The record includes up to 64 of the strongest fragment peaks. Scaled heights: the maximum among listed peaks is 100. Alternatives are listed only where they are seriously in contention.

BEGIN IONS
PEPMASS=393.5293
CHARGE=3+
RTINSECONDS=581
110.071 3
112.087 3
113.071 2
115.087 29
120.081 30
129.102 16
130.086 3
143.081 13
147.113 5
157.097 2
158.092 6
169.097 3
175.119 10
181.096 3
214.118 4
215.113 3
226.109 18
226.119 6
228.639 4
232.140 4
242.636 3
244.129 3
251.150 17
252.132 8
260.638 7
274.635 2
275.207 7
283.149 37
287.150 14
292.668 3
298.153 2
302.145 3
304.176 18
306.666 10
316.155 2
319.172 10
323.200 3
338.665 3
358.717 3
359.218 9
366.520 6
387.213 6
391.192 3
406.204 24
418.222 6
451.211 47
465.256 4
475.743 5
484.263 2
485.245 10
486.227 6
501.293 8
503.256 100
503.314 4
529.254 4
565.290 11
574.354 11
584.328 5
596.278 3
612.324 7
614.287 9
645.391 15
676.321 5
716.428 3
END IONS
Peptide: FRM[+15.9949]PQPSSGR
Reliability: very high
Competing matches: none found
Modified residues: oxidation on M3 | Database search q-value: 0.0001 | Protein: NADH dehydrogenase [ubiquinone] flavoprotein 3, mitochondrial (NDUFV3, P56181) | Residues: 94-103 | Precursor neutral mass: 1177.566 Da | Order not fixed by the main ion series: F1-R2
Ion assignments:
175.119: y1
232.140: y2
319.172: y3
406.204: y4
503.256: y5
252.132: y5(2+)
304.176: b2
451.211: b3
226.109: b3(2+)
274.635: b4(2+)
676.321: b5
338.665: b5(2+)
158.092: y1-NH3
215.113: y2-NH3
302.145: y3-NH3
485.245: y5-H2O
486.227: y5-NH3
614.287: y6-NH3
287.150: b2-NH3
387.213: b3-CH4SO
484.263: b4-CH4SO
612.324: b5-CH4SO
226.119: int(PQ)
529.254: int(RM[+15.9949]PQ)
112.087: Imm-R-NH3
120.081: Imm-F

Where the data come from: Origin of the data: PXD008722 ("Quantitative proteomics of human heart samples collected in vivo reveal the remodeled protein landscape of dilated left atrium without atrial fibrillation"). The sample under study is from Homo sapiens. Experimental condition: material: right atrium biopsy; clinical group: mitral valve regurgitation; fraction: 4. The protein sample was treated with trypsin for digestion. How were the spectra acquired? On Q Exactive, using HCD.